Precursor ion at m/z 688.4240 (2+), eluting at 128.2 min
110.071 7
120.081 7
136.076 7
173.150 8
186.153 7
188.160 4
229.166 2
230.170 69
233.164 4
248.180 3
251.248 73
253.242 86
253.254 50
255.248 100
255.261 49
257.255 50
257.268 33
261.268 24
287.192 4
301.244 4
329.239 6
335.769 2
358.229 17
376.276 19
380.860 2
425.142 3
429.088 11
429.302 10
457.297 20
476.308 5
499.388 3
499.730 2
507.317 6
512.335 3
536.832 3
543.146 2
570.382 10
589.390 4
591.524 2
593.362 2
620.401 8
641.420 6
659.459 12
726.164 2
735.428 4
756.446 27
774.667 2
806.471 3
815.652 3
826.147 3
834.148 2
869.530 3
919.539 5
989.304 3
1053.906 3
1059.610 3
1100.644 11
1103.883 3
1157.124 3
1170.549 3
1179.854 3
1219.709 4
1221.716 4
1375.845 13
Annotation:
| m/z | ion |
|---|---|
| 376.276 | y1 |
| 507.317 | y2 |
| 620.401 | y3 |
| 735.428 | y4 |
| 806.471 | y5 |
| 287.192 | b1 |
| 358.229 | b2 |
| 457.297 | b3 |
| 570.382 | b4 |
| 641.420 | b5 |
| 756.446 | b6 |
| 869.530 | b7 |
| 429.302 | a3 |
| 1375.845 | precursor |
| 230.170 | tag ion |
Candidate sequences:
- [+229.1629]-GAVLADIMK[+229.1629] (confidence 99%)
Modified residues: a TMT 6/10/11-plex tag on the N-terminus and a TMT 6/10/11-plex tag on K9; Molecular formula: C56[13C]8H112N12[15N]2O16S; Monoisotopic mass: 1374.8311 Da; Precursor error: +1.7 ppm; Share of listed intensity explained: 25%; Bonds covered: 8 of 8; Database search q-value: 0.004; Specificity: one end was not made by the enzyme; Order taken from the database: none

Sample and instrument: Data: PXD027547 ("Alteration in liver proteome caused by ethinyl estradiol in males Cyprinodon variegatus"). Sample origin: Cyprinodon variegatus. Sample conditions: run type: fraction series; material: liver; sex: male; TMT mix: 5 ethinyl estradiol 100 ng/L pools and 5 solvent control (DMSO) pools; time: 7 days exposure. Cleaved with trypsin. Which instrument? LTQ Orbitrap Elite.